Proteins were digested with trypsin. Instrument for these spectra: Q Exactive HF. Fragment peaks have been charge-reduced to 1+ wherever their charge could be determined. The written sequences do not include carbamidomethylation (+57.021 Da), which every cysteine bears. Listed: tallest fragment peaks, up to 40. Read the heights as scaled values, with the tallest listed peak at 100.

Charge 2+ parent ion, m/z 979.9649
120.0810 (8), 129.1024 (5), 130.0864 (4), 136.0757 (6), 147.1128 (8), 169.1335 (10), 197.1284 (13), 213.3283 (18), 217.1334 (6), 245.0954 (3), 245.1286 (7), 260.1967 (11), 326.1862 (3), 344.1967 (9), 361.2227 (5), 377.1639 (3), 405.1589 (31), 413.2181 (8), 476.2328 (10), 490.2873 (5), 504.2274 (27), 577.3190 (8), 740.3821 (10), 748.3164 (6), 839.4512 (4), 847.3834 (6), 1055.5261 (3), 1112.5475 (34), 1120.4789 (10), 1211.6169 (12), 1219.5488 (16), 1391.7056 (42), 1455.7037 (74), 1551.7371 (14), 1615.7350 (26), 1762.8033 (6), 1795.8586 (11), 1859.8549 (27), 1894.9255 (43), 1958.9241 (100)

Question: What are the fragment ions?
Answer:
147.1128,y1 +K
260.1967,y2 +I
490.2873,y4 +TE
577.3190,y5 +S
740.3821,y6 +Y
839.4512,y7 +V
1055.5261,y9 +SE
1112.5475,y10 +G
1211.6169,y11 +V
1455.7037,y13 +PM(+15.99)
1615.7350,y14 +C
1762.8033,y15 +F
1859.8549,y16 +P
197.1284,b2 +VP
344.1967,b3 +F
504.2274,b4 +C
748.3164,b6 +PM(+15.99)
847.3834,b7 +V
1120.4789,b10 +GSE
1219.5488,b11 +V
129.1024,y1-H2O
130.0864,y1-NH3
476.2328,y8-NH3++
1391.7056,y13-CH4SO
1551.7371,y14-CH4SO
1795.8586,y16-CH4SO
326.1862,b3-H2O
169.1335,a2
1958.9241,precursor
217.1334,int PF-CO
245.0954,int PM(+15.99)
245.1286,int PF
405.1589,int PFC
120.0810,F immonium
136.0757,Y immonium

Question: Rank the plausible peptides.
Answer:
* VPFCPM(+15.99)VGSEVYSTEIK [confident, 99%]

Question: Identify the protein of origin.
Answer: RuvB-like 1 (RUVBL1, Q9Y265), residues 91 to 107.